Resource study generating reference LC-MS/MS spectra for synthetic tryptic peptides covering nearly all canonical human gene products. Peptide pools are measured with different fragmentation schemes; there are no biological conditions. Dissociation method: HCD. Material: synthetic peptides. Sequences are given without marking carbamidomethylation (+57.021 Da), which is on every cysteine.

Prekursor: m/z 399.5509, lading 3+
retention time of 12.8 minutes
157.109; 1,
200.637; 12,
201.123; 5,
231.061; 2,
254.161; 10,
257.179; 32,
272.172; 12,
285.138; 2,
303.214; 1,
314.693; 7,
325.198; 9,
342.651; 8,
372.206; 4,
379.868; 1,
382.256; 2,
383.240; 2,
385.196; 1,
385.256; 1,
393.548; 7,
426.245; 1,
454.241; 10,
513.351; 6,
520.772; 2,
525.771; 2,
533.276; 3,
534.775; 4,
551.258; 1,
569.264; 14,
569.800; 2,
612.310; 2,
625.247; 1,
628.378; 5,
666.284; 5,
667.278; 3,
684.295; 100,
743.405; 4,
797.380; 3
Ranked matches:
1) RPAEDDIPRK [0.99]
Error: -0.1 ppm
Matched intensity: 87%
Observed mass: 1195.631 Da
Identified fragments: 684.295 b6; 257.179 y4^2+; 569.264 b5; 200.637 y3^2+; 454.241 b4; 254.161 b2; 325.198 b3; 342.651 b6^2+; 393.548 parent-18^3+; 314.693 y5^2+; 513.351 y4; 666.284 b6-18; 628.378 y5; 372.206 y6^2+; 743.405 y6; 797.380 b7; 383.240 y3-17; 520.772 y9^2+; 231.061 int(DD); 285.138 b5^2+; 525.771 b9^2+; 382.256 y3-18; 303.214 y2; 426.245 a4; 551.258 b5-18